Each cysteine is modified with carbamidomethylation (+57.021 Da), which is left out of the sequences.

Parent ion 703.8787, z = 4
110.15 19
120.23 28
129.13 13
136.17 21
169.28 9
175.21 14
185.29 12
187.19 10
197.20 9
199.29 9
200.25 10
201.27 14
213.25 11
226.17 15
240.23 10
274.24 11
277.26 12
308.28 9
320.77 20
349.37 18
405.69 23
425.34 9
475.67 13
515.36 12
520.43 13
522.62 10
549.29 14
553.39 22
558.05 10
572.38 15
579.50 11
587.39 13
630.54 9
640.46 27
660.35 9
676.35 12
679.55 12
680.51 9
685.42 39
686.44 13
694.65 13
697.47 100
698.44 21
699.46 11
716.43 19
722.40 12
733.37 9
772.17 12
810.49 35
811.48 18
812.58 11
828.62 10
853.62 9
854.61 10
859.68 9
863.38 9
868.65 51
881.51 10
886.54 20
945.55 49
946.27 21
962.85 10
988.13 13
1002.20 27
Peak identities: imm(H) (110.15), imm(Y) (136.17), y1 (175.21), y3^2 (213.25), y5^2 (277.26), y6^2 (320.77), y7^2 (349.37), y3 (425.34), b4 or y15^3 (515.36), y5 (553.39), b5 (572.38), b10^2 or b15^3 (579.50), y6 (640.46), b6 (685.42), b6 iso1 (686.44), y7 (697.47), y7 iso1 (698.44), y14^2 (722.40), y15^2 (772.17), y8 (810.49), y16^2 (828.62), b15-H2O^2 (859.68), b15^2 (868.65), b8 (881.51), b17^2 (945.55), b18^2 (1002.20)
First choice: DYVHGIPVYLIVHDNPGLLGSGAHLR [99%]
Intensity explained: 56%
Bonds covered: 14 of 25
Precursor neutral mass: 2811.486 Da
Stretches of unproven order: D1-G5, P7-V8, Y9-L10, H13-N15, P16-G17, G22-A23, H24-L25

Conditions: Species of origin: Salmonella phage SPN3US. The sample: material: cells; medium: M9CA medium with glucose. Digest: trypsin. The instrument used was Orbitrap Fusion Lumos. Low-resolution MS/MS; allow 0.5 m/z on fragment masses.